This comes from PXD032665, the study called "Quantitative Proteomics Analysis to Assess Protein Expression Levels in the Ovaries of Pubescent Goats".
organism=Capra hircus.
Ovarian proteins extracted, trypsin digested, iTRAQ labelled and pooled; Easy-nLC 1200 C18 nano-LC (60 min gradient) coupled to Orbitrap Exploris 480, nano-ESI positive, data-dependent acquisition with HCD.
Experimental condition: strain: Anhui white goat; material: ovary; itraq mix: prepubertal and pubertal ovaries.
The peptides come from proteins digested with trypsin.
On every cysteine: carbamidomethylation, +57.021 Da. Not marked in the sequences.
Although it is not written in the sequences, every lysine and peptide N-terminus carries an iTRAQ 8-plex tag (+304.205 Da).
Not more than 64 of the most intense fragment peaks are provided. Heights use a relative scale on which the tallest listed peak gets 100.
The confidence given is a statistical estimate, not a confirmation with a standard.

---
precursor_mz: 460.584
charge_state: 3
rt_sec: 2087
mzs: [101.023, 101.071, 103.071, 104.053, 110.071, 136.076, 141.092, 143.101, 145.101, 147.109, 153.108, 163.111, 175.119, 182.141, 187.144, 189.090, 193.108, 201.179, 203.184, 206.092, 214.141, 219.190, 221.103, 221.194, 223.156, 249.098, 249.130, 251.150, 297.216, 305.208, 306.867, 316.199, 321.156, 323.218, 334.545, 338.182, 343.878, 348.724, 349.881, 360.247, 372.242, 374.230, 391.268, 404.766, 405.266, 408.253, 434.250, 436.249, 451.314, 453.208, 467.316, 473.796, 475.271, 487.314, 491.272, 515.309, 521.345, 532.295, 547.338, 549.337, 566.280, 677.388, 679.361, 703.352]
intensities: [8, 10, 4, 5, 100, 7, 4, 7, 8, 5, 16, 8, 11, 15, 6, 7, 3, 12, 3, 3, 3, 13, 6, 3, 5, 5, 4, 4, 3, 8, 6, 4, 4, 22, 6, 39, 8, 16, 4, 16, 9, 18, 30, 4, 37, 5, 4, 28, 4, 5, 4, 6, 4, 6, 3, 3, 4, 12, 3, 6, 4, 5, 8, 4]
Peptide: MLQHIDYR
How sure: 99%
Next best: none close
Formula: C54[13C]7H98N17[15N]O16S
Bonds covered: 6 of 7
Precursor neutral mass: 1378.730 Da
Matched peaks: 175.119 is y1 +R, 338.182 is y2 +Y, 453.208 is y3 +D, 703.352 is y5 +HI, 436.249 is b1 +M, 549.337 is b2 +L, 321.156 is y2-NH3, 521.345 is a2, 101.071 is immonium Q, 104.053 is immonium M, 110.071 is immonium H, 136.076 is immonium Y